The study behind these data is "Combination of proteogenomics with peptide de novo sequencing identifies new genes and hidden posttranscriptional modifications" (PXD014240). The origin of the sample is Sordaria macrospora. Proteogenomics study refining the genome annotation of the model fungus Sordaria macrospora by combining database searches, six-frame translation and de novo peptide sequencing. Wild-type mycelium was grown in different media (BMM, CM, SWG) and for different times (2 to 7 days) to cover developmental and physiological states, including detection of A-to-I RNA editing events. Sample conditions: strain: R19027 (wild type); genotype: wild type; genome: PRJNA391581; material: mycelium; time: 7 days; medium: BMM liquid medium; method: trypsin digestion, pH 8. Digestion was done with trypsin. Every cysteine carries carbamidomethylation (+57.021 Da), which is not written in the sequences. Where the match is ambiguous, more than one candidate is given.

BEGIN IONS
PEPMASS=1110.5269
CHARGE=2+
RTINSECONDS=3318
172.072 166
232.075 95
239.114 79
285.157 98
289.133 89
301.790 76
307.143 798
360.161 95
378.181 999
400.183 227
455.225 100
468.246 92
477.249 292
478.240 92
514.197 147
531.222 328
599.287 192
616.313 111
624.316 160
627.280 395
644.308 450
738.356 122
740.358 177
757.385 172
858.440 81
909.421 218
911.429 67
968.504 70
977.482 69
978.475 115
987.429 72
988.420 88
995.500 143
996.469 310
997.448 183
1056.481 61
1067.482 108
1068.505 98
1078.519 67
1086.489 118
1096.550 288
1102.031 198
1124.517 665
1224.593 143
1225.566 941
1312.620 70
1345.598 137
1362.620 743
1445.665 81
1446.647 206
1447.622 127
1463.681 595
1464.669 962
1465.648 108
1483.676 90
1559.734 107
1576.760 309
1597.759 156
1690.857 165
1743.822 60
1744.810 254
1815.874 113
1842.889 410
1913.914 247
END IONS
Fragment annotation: y2 307.143, y3 378.181, y4 477.249, y5 624.316, y6 738.356, y8 909.421, y9 996.469, y10 1067.482, y11 1124.517, y12 1225.566, y13 1362.620, y14 1463.681, y15 1576.760, b2 172.072, b3 285.157, b4 400.183, b5 531.222, b6 644.308, b7 757.385, b8 858.440, b9 995.500, b10 1096.550, b12 1224.593, b17 1743.822, b18 1842.889, b19 1913.914, y2-H2O 289.133, y13-NH3 1345.598, y14-H2O 1445.665, y14-NH3 1446.647, y15-NH3 1559.734, b5-NH3 514.197, b6-NH3 627.280, b7-NH3 740.358, b9-H2O 977.482, b9-NH3 978.475, b10-H2O 1078.519, b15-H2O 1464.669, a6 616.313, prec-NH3++ 1102.031, int. AC 232.075, int. TH 239.114, int. LDM 360.161
Match: GNLDMLITHTGASGNNFVACK (almost certain)
Molecular formula: C93H150N28O31S2 | Intensity explained: 84% | Species: Sordaria macrospora | Order taken from the database: G1-N2, G14-N15, C20-K21